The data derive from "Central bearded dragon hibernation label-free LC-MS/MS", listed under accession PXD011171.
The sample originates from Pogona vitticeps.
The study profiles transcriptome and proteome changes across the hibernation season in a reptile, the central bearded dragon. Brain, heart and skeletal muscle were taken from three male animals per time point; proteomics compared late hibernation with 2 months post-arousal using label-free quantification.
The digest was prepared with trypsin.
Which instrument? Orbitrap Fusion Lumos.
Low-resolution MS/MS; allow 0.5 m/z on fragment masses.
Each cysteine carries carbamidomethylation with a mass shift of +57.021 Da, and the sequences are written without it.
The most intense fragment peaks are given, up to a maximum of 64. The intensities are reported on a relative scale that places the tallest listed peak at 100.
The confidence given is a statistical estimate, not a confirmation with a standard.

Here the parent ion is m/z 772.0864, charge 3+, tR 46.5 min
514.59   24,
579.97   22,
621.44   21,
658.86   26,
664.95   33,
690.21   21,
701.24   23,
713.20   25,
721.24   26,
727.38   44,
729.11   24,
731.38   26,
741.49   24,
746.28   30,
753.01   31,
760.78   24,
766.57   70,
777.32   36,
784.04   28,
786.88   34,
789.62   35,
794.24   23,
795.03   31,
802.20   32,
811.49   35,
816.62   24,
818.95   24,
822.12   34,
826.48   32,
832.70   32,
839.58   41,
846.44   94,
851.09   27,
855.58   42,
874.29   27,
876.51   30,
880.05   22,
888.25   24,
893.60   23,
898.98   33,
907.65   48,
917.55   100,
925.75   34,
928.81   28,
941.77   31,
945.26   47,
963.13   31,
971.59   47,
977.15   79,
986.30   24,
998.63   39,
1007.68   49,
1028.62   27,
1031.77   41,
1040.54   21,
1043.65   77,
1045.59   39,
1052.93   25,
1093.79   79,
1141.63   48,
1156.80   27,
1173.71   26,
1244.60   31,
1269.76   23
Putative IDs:
- KTAAELLQSQAQQAGGSQTLKR | 0.99
PTMs: none
Precursor error: -1.2 ppm
Matched intensity: 32%
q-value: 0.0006
Source protein: Septin (SEPTIN6, A0ABM5EW90)
Observed mass: 2313.237 Da
Order taken from the database: T2-A3, A4-E5, S9-Q10, G16-R22
Fragment ions:
727.38: b7
789.62: y7
794.24: y15++
846.44: y8
851.09: y16++
855.58: b8
907.65: y17++
917.55: y9
1007.68: y19++
1028.62: y10-NH3
1045.59: y10
1093.79: y21++
1141.63: b11
1173.71: y11
1244.60: y12
1269.76: b12